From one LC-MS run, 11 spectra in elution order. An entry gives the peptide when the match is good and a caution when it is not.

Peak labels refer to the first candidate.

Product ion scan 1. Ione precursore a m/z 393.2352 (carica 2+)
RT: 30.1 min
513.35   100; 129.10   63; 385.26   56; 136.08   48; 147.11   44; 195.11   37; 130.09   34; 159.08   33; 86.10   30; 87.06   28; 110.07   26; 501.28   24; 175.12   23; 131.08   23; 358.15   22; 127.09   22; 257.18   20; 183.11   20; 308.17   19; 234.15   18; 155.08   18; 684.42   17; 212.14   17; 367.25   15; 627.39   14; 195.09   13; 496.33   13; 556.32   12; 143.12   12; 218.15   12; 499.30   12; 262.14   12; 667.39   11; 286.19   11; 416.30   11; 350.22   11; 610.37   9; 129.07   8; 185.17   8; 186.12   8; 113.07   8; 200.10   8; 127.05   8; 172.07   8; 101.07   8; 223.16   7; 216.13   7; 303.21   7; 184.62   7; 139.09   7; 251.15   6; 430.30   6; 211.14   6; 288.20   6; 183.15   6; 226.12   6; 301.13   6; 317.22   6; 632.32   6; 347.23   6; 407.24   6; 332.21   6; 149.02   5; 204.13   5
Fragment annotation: 147.11 = y1 +K, 303.21 = y2 +R, 416.30 = y3 +L, 513.35 = y4 +P, 257.18 = y4 2+, 627.39 = y5 +N, 684.42 = y6 +G, 159.08 = b2 +TG, 129.10 = y1-H2O, 130.09 = y1-NH3, 286.19 = y2-NH3, 496.33 = y4-NH3, 610.37 = y5-NH3, 667.39 = y6-NH3, 131.08 = a2, 367.25 = internal PLR, 86.10 = immonium L/I, 87.06 = immonium N
Interpretation: TGNPLRK - 99%
Calculated mass: 784.4555 Da | Matched intensity: 44% | Neutral mass: 784.456 Da | Cleavage: one end was not made by the enzyme | Stretches of unproven order: none

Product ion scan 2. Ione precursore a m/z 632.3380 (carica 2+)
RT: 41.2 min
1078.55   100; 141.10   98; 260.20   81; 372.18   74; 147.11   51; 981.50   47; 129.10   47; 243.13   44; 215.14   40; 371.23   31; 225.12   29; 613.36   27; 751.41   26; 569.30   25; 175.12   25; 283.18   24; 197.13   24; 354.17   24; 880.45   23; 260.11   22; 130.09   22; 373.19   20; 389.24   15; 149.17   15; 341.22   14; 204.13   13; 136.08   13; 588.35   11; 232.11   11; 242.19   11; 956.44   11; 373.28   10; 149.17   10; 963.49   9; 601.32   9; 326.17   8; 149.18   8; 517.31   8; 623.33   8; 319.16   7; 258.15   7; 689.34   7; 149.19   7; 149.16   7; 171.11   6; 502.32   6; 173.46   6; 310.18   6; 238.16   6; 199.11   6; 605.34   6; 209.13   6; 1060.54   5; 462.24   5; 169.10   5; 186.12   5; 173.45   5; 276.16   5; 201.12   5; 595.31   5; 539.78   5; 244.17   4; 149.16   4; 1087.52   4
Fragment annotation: 175.12 = y1 +R, 517.31 = y4 +TQL, 588.35 = y5 +A, 751.41 = y6 +Y, 880.45 = y7 +E, 981.50 = y8 +T, 1078.55 = y9 +P, 539.78 = y9 2+, 283.18 = b2 +K(cam)P, 963.49 = y8-H2O, 1060.54 = y9-H2O, 623.33 = p-H2O 2+, 136.08 = immonium Y
Interpretation: K(cam)PTEYATQLR - 80%; or (cam)-KPTEYATQLR - 5%
Neutral mass: 1262.661 Da

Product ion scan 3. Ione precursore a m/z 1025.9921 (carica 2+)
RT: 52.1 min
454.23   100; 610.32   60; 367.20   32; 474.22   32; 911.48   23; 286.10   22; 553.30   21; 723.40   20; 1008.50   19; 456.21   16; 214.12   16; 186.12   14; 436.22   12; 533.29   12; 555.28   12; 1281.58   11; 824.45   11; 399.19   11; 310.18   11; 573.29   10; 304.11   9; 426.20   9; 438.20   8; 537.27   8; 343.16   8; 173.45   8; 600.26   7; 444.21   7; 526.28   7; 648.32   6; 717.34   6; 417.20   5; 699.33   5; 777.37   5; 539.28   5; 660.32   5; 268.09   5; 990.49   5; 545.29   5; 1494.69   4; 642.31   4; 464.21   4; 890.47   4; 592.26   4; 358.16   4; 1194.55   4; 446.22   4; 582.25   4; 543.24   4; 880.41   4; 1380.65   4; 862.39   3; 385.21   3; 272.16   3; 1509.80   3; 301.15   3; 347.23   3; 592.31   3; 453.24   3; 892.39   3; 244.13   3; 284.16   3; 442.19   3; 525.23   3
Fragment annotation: 347.23 = y3 +SIK, 533.29 = y5 +GE, 648.32 = y6 +N(deam), 777.37 = y7 +E, 892.39 = y8 +D, 1194.55 = y11 +SSK, 1281.58 = y12 +S, 1380.65 = y13 +V, 1494.69 = y14 +N, 214.12 = b2 +NV, 343.16 = b3 +E, 444.21 = b4 +T, 426.20 = b4-H2O, 539.28 = b5-H2O, 186.12 = a2
Interpretation: NVETINVSSSKDEN(deam)GESIK - 99%
Calculated mass: 2049.9702 Da | Matched intensity: 16% | Neutral mass: 2049.970 Da | Stretches of unproven order: N1-V2, S9-K11, G15-E16, S17-K19

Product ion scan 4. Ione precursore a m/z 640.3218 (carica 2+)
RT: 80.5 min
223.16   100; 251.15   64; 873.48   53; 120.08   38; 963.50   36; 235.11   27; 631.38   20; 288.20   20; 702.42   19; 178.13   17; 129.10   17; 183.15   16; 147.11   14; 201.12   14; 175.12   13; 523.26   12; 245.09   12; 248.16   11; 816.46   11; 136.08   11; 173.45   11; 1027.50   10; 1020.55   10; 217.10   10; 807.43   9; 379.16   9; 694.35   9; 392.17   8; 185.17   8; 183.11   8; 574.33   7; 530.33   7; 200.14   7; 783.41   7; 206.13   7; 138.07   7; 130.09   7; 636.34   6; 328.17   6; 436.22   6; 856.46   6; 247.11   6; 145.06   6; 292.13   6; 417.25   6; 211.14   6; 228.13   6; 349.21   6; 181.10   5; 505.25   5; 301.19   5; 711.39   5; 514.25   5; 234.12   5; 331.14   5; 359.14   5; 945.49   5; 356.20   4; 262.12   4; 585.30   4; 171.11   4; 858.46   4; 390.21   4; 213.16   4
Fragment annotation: 175.12 = y1 +R, 288.20 = y2 +L, 417.25 = y3 +E, 530.33 = y4 +L, 631.38 = y5 +T, 702.42 = y6 +A, 816.46 = y7 +N, 873.48 = y8 +G, 1020.55 = y9 +F, 145.06 = b2 +SG, 856.46 = y8-NH3, 120.08 = immonium F
Interpretation: SGN(deam)FGNATLELR - 80%; or SGNFGNATLELR via the M+1 peak - 20%
Neutral mass: 1278.629 Da

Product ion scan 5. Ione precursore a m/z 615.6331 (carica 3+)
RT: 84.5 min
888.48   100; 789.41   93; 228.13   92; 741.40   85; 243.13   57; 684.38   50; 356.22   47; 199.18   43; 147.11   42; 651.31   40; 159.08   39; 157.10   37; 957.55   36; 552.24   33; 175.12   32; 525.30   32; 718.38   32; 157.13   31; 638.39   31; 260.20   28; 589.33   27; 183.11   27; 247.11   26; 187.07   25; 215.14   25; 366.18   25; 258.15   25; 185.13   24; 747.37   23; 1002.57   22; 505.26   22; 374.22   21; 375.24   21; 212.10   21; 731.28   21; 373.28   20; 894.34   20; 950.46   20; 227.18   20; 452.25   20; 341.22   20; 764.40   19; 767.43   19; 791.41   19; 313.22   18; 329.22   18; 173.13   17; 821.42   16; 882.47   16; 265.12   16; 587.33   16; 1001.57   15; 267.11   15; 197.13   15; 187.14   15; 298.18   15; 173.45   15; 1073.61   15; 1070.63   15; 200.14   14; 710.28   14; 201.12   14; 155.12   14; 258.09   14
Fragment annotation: 147.11 = y1 +K, 505.26 = y4 +TEQ, 747.37 = y6 +NQ, 187.07 = b2 +DA, 552.24 = b5 +VEH, 651.31 = b6 +V, 764.40 = b7 +L, 821.42 = b8 +G, 950.46 = b9 +E, 159.08 = a2, 258.15 = a3
Interpretation: DAVEHVLGEFNQTEQK via the M+1 peak - 99%
Calculated mass: 1842.8748 Da | Matched intensity: 17% | Neutral mass: 1843.877 Da (M+1 peak) | Stretches of unproven order: D1-A2, V3-H5, N11-Q12, T13-Q15

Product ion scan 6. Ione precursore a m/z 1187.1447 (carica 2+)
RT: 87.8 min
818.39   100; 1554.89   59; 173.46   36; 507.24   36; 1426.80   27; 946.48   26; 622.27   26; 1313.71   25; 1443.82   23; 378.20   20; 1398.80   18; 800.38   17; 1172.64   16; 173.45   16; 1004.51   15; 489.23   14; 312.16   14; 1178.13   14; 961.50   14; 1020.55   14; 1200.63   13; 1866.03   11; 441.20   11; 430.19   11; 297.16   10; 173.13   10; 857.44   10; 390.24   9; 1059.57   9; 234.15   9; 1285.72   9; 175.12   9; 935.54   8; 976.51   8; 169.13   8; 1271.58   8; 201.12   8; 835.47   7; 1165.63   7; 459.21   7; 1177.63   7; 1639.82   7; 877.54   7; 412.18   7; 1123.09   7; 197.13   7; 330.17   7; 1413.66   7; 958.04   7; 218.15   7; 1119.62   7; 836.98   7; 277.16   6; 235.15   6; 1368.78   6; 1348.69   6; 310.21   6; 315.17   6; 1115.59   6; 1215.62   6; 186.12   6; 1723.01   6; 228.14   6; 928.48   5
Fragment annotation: 234.15 = y2 +SK, 378.20 = y4 +GS, 507.24 = y5 +E, 622.27 = y6 +D, 818.39 = y8 +PV, 946.48 = y9 +K, 1059.57 = y10 +I, 1368.78 = y13 +PVI, 201.12 = b2 +TV, 330.17 = b3 +E, 459.21 = b4 +E, 857.44 = b7 +IER, 1004.51 = b8 +F, 1200.63 = b10 +PV, 1313.71 = b11 +I, 1426.80 = b12 +I, 1554.89 = b13 +K, 1866.03 = b16 +PVD, 489.23 = y5-H2O, 800.38 = y8-H2O, 928.48 = y9-H2O, 312.16 = b3-H2O, 441.20 = b4-H2O, 173.13 = a2, 976.51 = a8, 1172.64 = a10, 1285.72 = a11, 1398.80 = a12, 1177.63 = p-H2O 2+, 1178.13 = p-NH3 2+, 169.13 = internal PV-CO, 197.13 = internal PV, 310.21 = internal PVI
Interpretation: TVEEIERFPVIIKPVDEGSSK via the M+1 peak - 99%
Calculated mass: 2371.2635 Da | Matched intensity: 67% | Neutral mass: 2372.275 Da (M+1 peak) | Stretches of unproven order: T1-V2, I5-R7, P9-V10, P14-V15, G18-S19, S20-K21

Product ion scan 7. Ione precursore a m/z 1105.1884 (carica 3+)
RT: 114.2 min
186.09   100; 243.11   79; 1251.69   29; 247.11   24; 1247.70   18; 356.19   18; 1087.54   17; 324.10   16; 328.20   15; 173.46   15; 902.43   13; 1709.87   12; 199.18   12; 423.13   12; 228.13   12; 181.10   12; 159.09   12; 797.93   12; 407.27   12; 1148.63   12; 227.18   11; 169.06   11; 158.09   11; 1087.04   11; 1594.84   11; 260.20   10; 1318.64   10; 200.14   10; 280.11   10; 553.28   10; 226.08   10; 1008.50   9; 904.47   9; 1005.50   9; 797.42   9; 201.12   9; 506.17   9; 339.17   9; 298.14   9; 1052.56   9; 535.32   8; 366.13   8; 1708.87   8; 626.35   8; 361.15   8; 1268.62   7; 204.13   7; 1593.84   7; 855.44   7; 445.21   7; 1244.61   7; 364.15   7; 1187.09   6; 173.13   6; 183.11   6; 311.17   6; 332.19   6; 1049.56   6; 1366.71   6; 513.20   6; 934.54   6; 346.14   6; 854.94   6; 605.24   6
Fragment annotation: 260.20 = y2 +IK, 407.27 = y3 +F, 204.13 = y3 2+, 535.32 = y4 +Q, 1251.69 = y10, 626.35 = y10 2+, 1366.71 = y11 +D, 1593.84 = y13 +NL, 797.42 = y13 2+, 1708.87 = y14 +N(deam), 854.94 = y14 2+, 904.47 = y15 2+ +V, 1005.50 = y17 2+ +SD, 1087.04 = y18 2+ +Y, 1187.09 = y20 2+ +TV, 1244.61 = y21 2+ +D, 186.09 = b2 +NA, 243.11 = b3 +G, 356.19 = b4 +I, 169.06 = b2-NH3, 226.08 = b3-NH3, 339.17 = b4-NH3, 158.09 = a2, 328.20 = a4, 173.13 = internal TV-CO, 183.11 = internal TV-H2O, 200.14 = internal NL-CO, 201.12 = internal TV, 228.13 = internal NL, 324.10 = internal YC(cam), 346.14 = internal FDT-H2O, 364.15 = internal FDT, 366.13 = internal YSD, 423.13 = internal C(cam)FD, 797.93 = y13 2+ M+1, 855.44 = y14 2+ M+1, 1087.54 = y18 2+ M+1, 1594.84 = y13 M+1, 1709.87 = y14 M+1
Interpretation: NAGIYC(cam)FDTVYSDVN(deam)NLDGFRQEVQFIK - 90%; or NAGIYC(cam)FDTVYSDVNN(deam)LDGFRQEVQFIK - 5%
Calculated mass: 3312.5397 Da | Matched intensity: 69% | Neutral mass: 3312.543 Da | Stretches of unproven order: N1-A2, Y5-F7, T9-V10, S12-D13, N16-L17, G19-V24, I27-K28

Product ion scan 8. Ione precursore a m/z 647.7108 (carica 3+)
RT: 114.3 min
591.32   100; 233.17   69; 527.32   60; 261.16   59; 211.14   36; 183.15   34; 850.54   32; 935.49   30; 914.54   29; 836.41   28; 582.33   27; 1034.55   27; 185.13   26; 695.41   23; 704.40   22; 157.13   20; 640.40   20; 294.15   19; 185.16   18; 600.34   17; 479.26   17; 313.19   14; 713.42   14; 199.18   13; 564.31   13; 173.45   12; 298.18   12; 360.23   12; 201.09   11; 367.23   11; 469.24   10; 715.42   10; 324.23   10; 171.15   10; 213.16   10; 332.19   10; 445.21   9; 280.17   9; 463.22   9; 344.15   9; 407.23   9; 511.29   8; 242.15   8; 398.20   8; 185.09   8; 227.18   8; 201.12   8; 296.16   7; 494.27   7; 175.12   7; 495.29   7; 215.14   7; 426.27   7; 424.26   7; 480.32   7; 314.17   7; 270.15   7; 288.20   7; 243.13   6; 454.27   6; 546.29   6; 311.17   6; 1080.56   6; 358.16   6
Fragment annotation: 294.15 = y2 +M(ox)K, 407.23 = y3 +L, 494.27 = y4 +S, 591.32 = y5 +P, 296.16 = y5 2+, 704.40 = y6 +L, 914.54 = y8 +PL, 185.13 = b2 +IA, 426.27 = b5 +IGA, 600.34 = b7 +SS, 713.42 = b8 +I, 527.32 = y5-CH4SO, 640.40 = y6-CH4SO, 850.54 = y8-CH4SO, 495.29 = b6-H2O, 582.33 = b7-H2O, 695.41 = b8-H2O, 157.13 = a2, 242.15 = internal AIG, 280.17 = internal LPS-H2O, 298.18 = internal LPS, 313.19 = internal AIGA, 314.17 = internal IAE, 324.23 = internal PLL, 445.21 = internal PSLM(ox)
Interpretation: IAIGASSIIAEPLLPSLM(ox)K via the M+1 peak - 99%
Calculated mass: 1939.1064 Da | Matched intensity: 47% | Neutral mass: 1940.111 Da (M+1 peak) | Stretches of unproven order: I1-A2, I3-A5, I9-E11, P12-L13, M18-K19

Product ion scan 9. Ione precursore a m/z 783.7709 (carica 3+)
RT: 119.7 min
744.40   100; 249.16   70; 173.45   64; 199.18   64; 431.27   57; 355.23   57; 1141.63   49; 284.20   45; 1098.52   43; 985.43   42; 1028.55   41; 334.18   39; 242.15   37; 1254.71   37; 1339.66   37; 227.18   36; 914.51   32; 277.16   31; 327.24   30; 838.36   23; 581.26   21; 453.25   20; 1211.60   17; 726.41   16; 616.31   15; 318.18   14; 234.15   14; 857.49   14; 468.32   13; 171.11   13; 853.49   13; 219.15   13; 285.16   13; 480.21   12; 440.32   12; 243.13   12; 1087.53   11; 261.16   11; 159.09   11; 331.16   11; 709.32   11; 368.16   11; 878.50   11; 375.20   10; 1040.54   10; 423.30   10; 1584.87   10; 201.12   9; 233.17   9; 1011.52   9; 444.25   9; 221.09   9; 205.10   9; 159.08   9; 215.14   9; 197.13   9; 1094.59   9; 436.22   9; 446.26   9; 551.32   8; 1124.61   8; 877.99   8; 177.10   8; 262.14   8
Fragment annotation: 431.27 = y3 +QRK, 744.40 = y6 +PTD, 857.49 = y7 +L, 914.51 = y8 +G, 1028.55 = y9 +N, 1141.63 = y10 +L, 1254.71 = y11 +I, 1584.87 = y15, 877.99 = y17 2+ +GL, 277.16 = b2 +LY, 334.18 = b3 +G, 1094.59 = b11, 1011.52 = y9-NH3, 1124.61 = y10-NH3, 249.16 = a2, 284.20 = internal LGL, 285.16 = internal LNG, 318.18 = internal GFL, 331.16 = internal SSGV, 368.16 = internal YGF, 375.20 = internal GFLG, 878.50 = y17 2+ M+1
Interpretation: LYGFLGLSSGVILNGLPTDQRK via the M+1 peak - 99%
Calculated mass: 2347.2900 Da | Matched intensity: 44% | Neutral mass: 2348.291 Da (M+1 peak) | Stretches of unproven order: L1-Y2, F4-L5, G6-L7, S8-V11, P17-D19, Q20-K22

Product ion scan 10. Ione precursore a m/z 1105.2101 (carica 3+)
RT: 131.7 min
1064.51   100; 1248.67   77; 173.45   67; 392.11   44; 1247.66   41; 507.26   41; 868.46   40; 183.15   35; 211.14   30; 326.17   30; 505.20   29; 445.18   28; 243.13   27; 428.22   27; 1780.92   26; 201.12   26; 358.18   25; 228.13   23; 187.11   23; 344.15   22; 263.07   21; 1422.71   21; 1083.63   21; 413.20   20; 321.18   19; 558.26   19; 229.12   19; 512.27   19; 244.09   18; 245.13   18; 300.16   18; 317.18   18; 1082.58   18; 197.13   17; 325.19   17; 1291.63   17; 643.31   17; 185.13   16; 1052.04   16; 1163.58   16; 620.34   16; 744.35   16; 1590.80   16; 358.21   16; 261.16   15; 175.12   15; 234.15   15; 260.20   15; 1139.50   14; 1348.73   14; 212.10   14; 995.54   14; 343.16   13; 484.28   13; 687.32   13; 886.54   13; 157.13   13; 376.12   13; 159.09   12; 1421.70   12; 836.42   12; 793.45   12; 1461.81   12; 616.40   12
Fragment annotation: 234.15 = y2 +SK, 321.18 = y3 +S, 507.26 = y4 +W, 620.34 = y5 +I, 836.42 = y7 +SE, 1064.51 = y9 +PM, 1163.58 = y10 +V, 1291.63 = y12 +GA, 413.20 = b4, 512.27 = b5 +V, 643.31 = b6 +M, 245.13 = y4-H2O 2+, 484.28 = a5, 228.13 = internal GAV, 325.19 = internal GAVP, 326.17 = internal PID, 358.18 = internal PIM(ox), 445.18 = internal PMSE, 558.26 = internal PMSEI, 687.32 = internal PIDVMM, 159.09 = immonium W
Interpretation: SPIDVMMNYVLPIM(ox)GGGTGAGAVPMSEIWSSK via the M+2 peak - 50%; or SPIDVMM(ox)NYVLPIMGGGTGAGAVPMSEIWSSK via the M+2 peak - 30%
Neutral mass: 3312.608 Da (M+2 peak)

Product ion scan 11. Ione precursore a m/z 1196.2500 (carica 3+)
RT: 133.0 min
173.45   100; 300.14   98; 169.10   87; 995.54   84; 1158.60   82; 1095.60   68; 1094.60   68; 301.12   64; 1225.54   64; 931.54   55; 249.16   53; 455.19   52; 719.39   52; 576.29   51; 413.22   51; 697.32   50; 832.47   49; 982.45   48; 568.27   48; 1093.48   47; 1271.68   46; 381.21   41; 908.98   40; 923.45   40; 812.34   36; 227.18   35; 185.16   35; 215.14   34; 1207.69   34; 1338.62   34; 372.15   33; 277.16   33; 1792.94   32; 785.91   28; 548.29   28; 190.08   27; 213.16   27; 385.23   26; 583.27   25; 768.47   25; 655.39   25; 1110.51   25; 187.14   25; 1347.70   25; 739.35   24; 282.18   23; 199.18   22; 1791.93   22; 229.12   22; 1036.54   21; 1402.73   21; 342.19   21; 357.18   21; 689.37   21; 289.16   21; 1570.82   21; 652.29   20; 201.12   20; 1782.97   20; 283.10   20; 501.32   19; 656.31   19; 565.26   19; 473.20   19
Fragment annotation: 381.21 = y3 +SFK, 583.27 = y5 +SD, 697.32 = y6 +N, 812.34 = y7 +D, 982.45 = y9 +GL, 1110.51 = y10 +Q, 1225.54 = y11 +D, 1338.62 = y12 +I, 301.12 = b3 +N(deam)GQ, 372.15 = b4 +A, 473.20 = b5 +T, 277.16 = y2-NH3, 565.26 = y5-H2O, 1093.48 = y10-NH3, 283.10 = b3-H2O, 455.19 = b5-H2O, 568.27 = b6-H2O, 357.18 = internal IDQ
Interpretation: N(deam)GQATLSQIITVRDDIMNYLIDQGLDNSDSFK via the M+1 peak - 90%
Calculated mass: 3584.7305 Da | Matched intensity: 28% | Neutral mass: 3585.728 Da (M+1 peak) | Stretches of unproven order: N1-Q3, L6-L20, G24-L25, S28-D29, S30-K32

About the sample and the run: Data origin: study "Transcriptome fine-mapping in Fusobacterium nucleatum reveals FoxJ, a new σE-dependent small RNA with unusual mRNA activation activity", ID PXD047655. This sample is of Fusobacterium nucleatum subsp. nucleatum ATCC 23726 origin. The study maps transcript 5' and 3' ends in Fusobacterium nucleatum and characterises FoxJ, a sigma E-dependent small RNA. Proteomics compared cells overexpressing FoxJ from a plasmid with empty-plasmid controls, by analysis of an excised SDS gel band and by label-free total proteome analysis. Conditions of this sample: strain: ATCC 23726; material: cells; genome: NZ_CP028109.1. Digestion: trypsin. The spectra come from Orbitrap Fusion, and fragmentation was by HCD.